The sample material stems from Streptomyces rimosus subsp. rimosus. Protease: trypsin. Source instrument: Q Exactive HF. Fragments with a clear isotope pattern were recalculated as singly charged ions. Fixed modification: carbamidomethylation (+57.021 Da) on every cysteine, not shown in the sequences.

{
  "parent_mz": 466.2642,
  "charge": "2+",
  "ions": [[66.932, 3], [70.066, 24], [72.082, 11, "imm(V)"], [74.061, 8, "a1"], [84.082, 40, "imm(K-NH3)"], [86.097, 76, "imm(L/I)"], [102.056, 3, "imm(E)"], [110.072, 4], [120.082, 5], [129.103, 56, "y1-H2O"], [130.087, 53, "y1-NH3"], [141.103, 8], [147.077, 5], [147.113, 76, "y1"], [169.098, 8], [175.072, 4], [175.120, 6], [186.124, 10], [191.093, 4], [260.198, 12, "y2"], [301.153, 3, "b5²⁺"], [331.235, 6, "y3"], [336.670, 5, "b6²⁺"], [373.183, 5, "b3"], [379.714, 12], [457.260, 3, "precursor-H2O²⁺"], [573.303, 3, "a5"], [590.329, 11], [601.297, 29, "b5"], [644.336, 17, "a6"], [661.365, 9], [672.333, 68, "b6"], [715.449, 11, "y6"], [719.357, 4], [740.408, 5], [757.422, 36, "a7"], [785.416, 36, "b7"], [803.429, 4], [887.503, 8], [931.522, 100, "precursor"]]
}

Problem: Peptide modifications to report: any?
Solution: None to report.

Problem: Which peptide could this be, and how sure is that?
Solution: TDRVEALK
Estimated probability: 99%